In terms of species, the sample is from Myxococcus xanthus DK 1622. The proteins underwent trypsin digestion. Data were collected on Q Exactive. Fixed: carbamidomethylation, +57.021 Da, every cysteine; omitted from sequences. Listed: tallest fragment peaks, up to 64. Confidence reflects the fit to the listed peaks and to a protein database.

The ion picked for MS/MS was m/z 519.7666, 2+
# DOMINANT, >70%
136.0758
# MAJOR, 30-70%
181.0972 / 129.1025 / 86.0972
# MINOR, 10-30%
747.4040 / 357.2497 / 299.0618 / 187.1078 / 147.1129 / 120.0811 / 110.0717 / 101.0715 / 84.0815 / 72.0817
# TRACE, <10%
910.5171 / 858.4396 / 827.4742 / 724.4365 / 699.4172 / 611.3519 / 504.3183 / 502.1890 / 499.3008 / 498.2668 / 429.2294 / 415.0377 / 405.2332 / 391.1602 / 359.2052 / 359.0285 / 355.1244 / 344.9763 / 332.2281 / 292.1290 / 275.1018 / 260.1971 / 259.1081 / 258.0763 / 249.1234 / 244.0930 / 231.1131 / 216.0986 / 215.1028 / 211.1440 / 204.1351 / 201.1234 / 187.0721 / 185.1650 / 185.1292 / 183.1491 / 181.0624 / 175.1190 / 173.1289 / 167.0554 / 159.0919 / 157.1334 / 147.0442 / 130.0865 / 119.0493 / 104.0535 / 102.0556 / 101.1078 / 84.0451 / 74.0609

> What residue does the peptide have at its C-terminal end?
It is lysine (K).

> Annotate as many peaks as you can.
147.1129 -> y1; 260.1971 -> y2; 357.2497 -> y3; 504.3183 -> y4; 747.4040 -> y7; 292.1290 -> b2; 129.1025 -> y1-H2O; 130.0865 -> y1-NH3; 858.4396 -> y8-NH3; 429.2294 -> y8-H2O(2+); 275.1018 -> b2-NH3; 183.1491 -> PL-CO internal; 187.0721 -> GE internal; 211.1440 -> PL internal; 244.0930 -> GGE internal; 391.1602 -> GGEF internal; 84.0451 -> imm E-H2O; 84.0815 -> imm K-NH3; 86.0972 -> imm L/I; 101.0715 -> imm Q; 101.1078 -> imm K; 102.0556 -> imm E; 120.0811 -> imm F; 136.0758 -> imm Y

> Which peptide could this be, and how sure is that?
YQGGEFPLK
Confidence: 99%

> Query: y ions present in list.
y1, y2, y3, y4 and y7.